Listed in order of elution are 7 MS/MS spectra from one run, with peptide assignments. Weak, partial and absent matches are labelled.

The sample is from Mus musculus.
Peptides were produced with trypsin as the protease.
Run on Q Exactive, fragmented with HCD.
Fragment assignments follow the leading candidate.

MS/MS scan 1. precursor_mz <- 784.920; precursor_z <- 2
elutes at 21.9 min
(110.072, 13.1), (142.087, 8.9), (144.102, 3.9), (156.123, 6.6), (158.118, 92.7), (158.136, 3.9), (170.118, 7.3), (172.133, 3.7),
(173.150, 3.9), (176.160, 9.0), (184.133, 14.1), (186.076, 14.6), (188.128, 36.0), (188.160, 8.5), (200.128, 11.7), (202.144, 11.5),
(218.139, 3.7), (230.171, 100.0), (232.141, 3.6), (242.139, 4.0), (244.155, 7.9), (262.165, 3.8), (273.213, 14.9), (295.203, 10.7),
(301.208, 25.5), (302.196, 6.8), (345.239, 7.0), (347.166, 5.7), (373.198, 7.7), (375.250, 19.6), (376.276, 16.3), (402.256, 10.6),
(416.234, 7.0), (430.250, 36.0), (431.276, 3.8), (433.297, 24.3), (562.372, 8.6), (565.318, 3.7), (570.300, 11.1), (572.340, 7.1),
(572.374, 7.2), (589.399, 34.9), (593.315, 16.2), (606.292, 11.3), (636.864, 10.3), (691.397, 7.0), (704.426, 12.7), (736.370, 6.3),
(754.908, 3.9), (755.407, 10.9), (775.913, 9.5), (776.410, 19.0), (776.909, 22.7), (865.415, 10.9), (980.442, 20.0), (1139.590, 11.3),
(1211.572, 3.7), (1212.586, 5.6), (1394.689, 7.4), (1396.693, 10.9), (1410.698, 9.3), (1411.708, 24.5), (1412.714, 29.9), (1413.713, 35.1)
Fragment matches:
| m/z | ion |
|---|---|
| 230.171 | tag ion |
| 430.250 | b2 |
| 589.399 | y3 |
| 301.208 | b1 |
| 433.297 | y2 |
| 776.909 | precursor-NH3²⁺+i |
| 980.442 | b6 |
| 776.410 | precursor-NH3²⁺ |
| 376.276 | y1 |
| 593.315 | b3 |
| 273.213 | a1 |
| 704.426 | y4 |
| 1139.590 | y7 |
| 570.300 | y7²⁺ |
| 865.415 | b5 |
| 402.256 | a2 |
| 775.913 | precursor-H2O²⁺ |
| 572.374 | y3-NH3 |
| 736.370 | b4 |
| 565.318 | a3 |
Assignment: (tmt)-AEYE(me)EDRGK(tmt) (0.85)
Protein: Nebulin (Neb, A0A571BF58)
Protein's organism: Mus musculus

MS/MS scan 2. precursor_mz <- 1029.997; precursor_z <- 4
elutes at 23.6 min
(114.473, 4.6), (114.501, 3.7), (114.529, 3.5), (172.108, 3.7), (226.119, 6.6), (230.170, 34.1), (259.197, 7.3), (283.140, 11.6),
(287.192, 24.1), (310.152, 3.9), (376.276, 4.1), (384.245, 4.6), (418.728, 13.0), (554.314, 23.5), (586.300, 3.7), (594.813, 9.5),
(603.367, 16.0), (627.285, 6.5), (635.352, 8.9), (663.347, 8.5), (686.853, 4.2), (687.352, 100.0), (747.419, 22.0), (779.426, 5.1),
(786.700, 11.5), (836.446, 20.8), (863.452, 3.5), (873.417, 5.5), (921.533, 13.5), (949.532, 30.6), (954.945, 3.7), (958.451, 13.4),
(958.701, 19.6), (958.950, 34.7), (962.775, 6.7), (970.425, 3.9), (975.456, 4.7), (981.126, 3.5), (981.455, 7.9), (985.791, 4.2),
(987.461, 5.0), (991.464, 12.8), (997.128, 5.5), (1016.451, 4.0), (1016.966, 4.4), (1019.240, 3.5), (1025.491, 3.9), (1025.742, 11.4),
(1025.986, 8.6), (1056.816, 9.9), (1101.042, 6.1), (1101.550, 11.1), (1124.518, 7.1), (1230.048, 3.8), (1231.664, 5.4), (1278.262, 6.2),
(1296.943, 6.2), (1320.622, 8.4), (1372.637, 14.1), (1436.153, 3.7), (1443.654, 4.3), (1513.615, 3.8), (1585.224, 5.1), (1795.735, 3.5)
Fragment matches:
| m/z | ion |
|---|---|
| 687.352 | y12²⁺ |
| 958.950 | y18²⁺ |
| 230.170 | tag ion |
| 949.532 | b8 |
| 287.192 | b1 |
| 554.314 | b4 |
| 747.419 | y6 |
| 836.446 | b7 |
| 958.701 | y38⁴⁺+i |
| 603.367 | y4 |
| 1372.637 | b27²⁺ |
| 921.533 | a8 |
| 958.451 | y38⁴⁺ |
| 283.140 | internal GPQ |
| 786.700 | y22³⁺ |
| 1025.742 | precursor-NH3⁴⁺ |
| 1101.550 | b21²⁺+i |
| 1056.816 | y31³⁺ |
| 594.813 | y10²⁺ |
| 1025.986 | precursor-NH3⁴⁺+i |
| 259.197 | a1 |
| 962.775 | y28³⁺ |
| 226.119 | internal PQ |
| 1101.042 | b21²⁺ |
| 873.417 | y16²⁺ |
| 1231.664 | b11 |
| 779.426 | b6 |
| 384.245 | b2 |
| 1443.654 | y28²⁺ |
| 376.276 | y1 |
| 1025.491 | precursor-H2O⁴⁺ |
| 586.300 | y10-NH3²⁺ |
Assignment: (tmt)-GPP(ox)GPQGLPGQP(ox)GTAGEP(ox)GRDGNP(ox)GSDGQP(ox)GRDGSP(ox)GGK(tmt) (0.40)

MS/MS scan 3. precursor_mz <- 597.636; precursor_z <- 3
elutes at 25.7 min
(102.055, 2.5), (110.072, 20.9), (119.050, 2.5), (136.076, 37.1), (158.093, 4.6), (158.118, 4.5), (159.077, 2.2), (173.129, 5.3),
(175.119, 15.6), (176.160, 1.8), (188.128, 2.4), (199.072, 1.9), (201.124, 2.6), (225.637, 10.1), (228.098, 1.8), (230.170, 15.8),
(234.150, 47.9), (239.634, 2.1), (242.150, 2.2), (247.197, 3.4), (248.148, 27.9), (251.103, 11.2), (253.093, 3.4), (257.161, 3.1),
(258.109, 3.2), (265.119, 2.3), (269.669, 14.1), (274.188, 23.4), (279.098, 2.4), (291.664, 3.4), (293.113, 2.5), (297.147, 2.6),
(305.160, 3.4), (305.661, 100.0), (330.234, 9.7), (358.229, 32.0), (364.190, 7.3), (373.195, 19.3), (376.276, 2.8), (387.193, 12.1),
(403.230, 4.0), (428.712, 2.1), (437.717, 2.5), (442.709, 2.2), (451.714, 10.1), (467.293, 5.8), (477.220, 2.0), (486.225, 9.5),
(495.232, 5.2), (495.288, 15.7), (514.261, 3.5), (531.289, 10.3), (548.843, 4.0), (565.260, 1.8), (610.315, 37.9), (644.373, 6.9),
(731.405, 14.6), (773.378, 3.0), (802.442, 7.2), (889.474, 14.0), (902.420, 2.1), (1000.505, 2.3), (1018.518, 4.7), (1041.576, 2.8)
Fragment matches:
| m/z | ion |
|---|---|
| 305.661 | b3²⁺ |
| 610.315 | b3 |
| 136.076 | imm. Y |
| 358.229 | b1 |
| 248.148 | b2²⁺ |
| 274.188 | y2 |
| 110.072 | imm. H |
| 230.170 | tag ion |
| 495.288 | b2 |
| 175.119 | y1 |
| 731.405 | y6 |
| 889.474 | y8 |
| 387.193 | b4²⁺ |
| 251.103 | internal DY-CO |
| 531.289 | y4 |
| 451.714 | b5²⁺ |
| 330.234 | a1 |
| 486.225 | b6-H2O²⁺ |
| 802.442 | y7 |
| 644.373 | y5 |
| 467.293 | a2 |
| 173.129 | internal SL-CO |
| 495.232 | b6²⁺ |
| 1018.518 | y9 |
| 158.093 | y1-NH3 |
| 403.230 | y3 |
| 514.261 | y4-NH3 |
| 253.093 | internal HD |
| 258.109 | internal QE |
| 257.161 | y2-NH3 |
| 773.378 | b4 |
| 201.124 | internal SL |
| 297.147 | b3-NH3²⁺ |
| 293.113 | internal YE |
| 102.055 | imm. E |
| 279.098 | internal DY |
| 265.119 | internal YE-CO |
| 1000.505 | y9-H2O |
| 442.709 | b5-H2O²⁺ |
| 242.150 | internal LQ |
| 159.077 | internal SA |
| 239.634 | b2-NH3²⁺ |
| 902.420 | b5 |
| 565.260 | b8-H2O²⁺ |
Assignment: (tmt)-QHDYESASLQEVR (0.99)
Protein: Alpha-actinin-3 (Actn3, O88990)
Protein's organism: Mus musculus
Cleavage: one end was not made by the enzyme

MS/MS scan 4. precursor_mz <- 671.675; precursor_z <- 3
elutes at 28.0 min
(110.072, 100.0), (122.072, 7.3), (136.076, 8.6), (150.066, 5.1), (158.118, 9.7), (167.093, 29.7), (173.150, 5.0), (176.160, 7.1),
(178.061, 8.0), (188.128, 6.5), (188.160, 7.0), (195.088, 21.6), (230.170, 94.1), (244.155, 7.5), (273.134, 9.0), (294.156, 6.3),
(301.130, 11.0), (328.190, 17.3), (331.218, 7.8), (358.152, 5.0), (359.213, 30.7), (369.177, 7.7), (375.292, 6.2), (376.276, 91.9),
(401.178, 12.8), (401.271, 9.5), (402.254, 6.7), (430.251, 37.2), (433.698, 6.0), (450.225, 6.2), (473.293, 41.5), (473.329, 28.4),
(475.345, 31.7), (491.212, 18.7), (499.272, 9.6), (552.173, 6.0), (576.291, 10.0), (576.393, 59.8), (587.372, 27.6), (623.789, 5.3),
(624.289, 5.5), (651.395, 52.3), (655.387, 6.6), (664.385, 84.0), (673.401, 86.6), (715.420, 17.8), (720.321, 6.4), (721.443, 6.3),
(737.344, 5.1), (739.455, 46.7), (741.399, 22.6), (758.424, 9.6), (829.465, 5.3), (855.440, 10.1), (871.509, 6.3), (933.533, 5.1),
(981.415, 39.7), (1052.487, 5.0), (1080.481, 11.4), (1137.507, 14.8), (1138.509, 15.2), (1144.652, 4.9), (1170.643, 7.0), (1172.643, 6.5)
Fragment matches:
| m/z | ion |
|---|---|
| 110.072 | imm. H |
| 230.170 | tag ion |
| 376.276 | y1 |
| 576.393 | y3 |
| 739.455 | y4 |
| 981.415 | b6 |
| 430.251 | b2 |
| 475.345 | y2 |
| 359.213 | b1 |
| 167.093 | internal GH-CO |
| 195.088 | internal GH |
| 491.212 | b6²⁺ |
| 1138.509 | b8+i |
| 1137.507 | b8 |
| 401.178 | internal RED |
| 1080.481 | b7 |
| 301.130 | internal HY |
| 273.134 | internal HY-CO |
| 136.076 | imm. Y |
| 331.218 | a1 |
| 369.177 | b4²⁺ |
| 402.254 | a2 |
| 720.321 | b4-NH3 |
| 294.156 | internal VGH |
| 721.443 | y4-H2O |
| 433.698 | b5²⁺ |
| 552.173 | internal C(triox)RED |
| 737.344 | b4 |
| 933.533 | y6 |
| 358.152 | internal GHY |
| 1052.487 | a7 |
Assignment: (tmt)-EAC(triox)REDVGHYTVK(tmt) (0.85)
Protein: Titin (Ttn, A2ASS6)
Protein's organism: Mus musculus

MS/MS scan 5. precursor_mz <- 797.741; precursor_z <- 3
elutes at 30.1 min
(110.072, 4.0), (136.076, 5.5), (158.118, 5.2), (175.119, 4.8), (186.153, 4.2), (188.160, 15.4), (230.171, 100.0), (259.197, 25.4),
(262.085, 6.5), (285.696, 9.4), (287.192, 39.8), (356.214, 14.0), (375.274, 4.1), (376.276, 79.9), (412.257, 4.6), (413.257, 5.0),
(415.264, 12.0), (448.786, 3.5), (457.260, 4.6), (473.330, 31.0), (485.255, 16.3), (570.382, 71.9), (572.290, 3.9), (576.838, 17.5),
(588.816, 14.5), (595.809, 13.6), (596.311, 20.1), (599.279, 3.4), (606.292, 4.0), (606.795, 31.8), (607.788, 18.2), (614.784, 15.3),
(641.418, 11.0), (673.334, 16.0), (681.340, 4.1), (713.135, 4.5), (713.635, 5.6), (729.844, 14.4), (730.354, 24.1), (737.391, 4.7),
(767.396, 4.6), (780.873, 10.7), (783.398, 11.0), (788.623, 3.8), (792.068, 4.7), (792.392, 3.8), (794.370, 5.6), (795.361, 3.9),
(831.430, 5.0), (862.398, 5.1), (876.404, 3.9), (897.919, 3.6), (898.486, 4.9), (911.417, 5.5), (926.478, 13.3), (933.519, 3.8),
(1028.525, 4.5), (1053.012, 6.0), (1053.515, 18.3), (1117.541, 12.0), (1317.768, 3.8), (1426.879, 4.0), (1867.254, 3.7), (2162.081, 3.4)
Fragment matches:
| m/z | ion |
|---|---|
| 230.171 | tag ion |
| 376.276 | y1 |
| 570.382 | y3 |
| 287.192 | b1 |
| 473.330 | y2 |
| 259.197 | a1 |
| 730.354 | b6 |
| 485.255 | b3 |
| 673.334 | b5 |
| 729.844 | b12²⁺ |
| 356.214 | b2 |
| 926.478 | b8 |
| 641.418 | y4 |
| 285.696 | y3²⁺ |
| 262.085 | internal TC(cam) |
| 1053.012 | y17²⁺ |
| 794.370 | b13²⁺ |
| 911.417 | b15²⁺ |
| 136.076 | imm. Y |
| 831.430 | y12²⁺ |
| 898.486 | a8 |
| 792.068 | precursor-NH3³⁺ |
| 457.260 | a3 |
| 572.290 | b4 |
| 933.519 | y6 |
Assignment: (tmt)-GS(-h2o)ESTGPVTC(cam)RDEYAPPK(tmt) (0.80); else (tmt)-GSE(-h2o)STGPVTC(cam)RDEYAPPK(tmt) (0.10)
Protein: Titin (Ttn, A2ASS6)
Protein's organism: Mus musculus

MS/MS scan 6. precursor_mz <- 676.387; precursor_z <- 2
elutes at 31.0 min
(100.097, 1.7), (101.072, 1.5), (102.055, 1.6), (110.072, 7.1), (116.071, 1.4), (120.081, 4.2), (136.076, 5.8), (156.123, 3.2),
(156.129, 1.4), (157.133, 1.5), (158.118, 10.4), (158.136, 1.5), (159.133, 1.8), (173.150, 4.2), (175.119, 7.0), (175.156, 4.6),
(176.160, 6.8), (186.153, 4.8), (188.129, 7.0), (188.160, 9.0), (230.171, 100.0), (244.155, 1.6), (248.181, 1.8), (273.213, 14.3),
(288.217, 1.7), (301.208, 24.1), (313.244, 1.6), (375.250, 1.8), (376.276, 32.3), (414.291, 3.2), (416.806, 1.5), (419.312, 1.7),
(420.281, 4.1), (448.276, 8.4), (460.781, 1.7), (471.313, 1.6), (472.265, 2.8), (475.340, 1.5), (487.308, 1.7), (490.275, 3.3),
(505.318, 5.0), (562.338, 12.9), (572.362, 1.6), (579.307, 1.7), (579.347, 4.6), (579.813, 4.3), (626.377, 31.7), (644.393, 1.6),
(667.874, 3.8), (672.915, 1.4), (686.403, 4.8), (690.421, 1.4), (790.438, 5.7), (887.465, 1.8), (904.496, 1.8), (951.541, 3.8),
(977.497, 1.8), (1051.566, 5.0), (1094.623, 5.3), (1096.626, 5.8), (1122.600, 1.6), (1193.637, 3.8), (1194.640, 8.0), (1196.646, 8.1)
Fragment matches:
| m/z | ion |
|---|---|
| 230.171 | tag ion |
| 376.276 | y1 |
| 301.208 | b1 |
| 273.213 | a1 |
| 562.338 | y3 |
| 448.276 | b2 |
| 790.438 | b4 |
| 1051.566 | y6 |
| 505.318 | y2 |
| 120.081 | imm. F |
| 420.281 | a2 |
| 667.874 | precursor-NH3²⁺ |
| 887.465 | y5-NH3 |
| 904.496 | y5 |
| 487.308 | y2-H2O |
| 102.055 | imm. E |
Assignment: (tmt)-AFNK(succ)GEK(tmt) (0.85)
Protein: Integrin beta-1 (Itgb1, P09055)
Protein's organism: Mus musculus

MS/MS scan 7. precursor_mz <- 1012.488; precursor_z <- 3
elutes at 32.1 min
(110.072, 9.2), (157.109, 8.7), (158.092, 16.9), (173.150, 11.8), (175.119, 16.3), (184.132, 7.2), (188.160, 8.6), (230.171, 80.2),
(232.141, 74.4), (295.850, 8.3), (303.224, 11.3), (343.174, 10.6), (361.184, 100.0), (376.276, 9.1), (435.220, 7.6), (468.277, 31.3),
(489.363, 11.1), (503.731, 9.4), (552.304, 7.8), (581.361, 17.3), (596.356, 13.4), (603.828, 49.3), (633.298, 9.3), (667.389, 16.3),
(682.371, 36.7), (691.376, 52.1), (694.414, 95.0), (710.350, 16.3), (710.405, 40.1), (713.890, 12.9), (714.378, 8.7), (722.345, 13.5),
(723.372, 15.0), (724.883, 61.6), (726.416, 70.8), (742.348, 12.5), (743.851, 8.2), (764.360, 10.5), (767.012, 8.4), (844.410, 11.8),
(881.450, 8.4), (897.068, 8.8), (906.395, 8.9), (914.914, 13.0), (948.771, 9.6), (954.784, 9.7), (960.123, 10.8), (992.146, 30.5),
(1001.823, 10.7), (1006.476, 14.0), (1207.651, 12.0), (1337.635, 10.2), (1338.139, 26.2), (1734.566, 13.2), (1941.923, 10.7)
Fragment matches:
| m/z | ion |
|---|---|
| 361.184 | y3 |
| 230.171 | tag ion |
| 232.141 | y2 |
| 603.828 | b8²⁺ |
| 710.405 | b4 |
| 468.277 | b2 |
| 1338.139 | b21²⁺+i |
| 581.361 | b3 |
| 158.092 | y1-NH3 |
| 175.119 | y1 |
| 1006.476 | precursor-NH3³⁺ |
| 914.914 | y16²⁺ |
| 844.410 | b12²⁺ |
| 303.224 | a1 |
| 343.174 | y3-H2O |
| 1337.635 | b21²⁺ |
| 503.731 | y9²⁺ |
| 110.072 | imm. H |
| 906.395 | y16-NH3²⁺ |
| 157.109 | y1-H2O |
Assignment: (tmt)-THIEQRPDC(cam)SSFVIESAERSDEGR via the M+1 peak (0.90)
Protein: Myosin-binding protein C, fast-type (Mybpc2, Q5XKE0)
Protein's organism: Mus musculus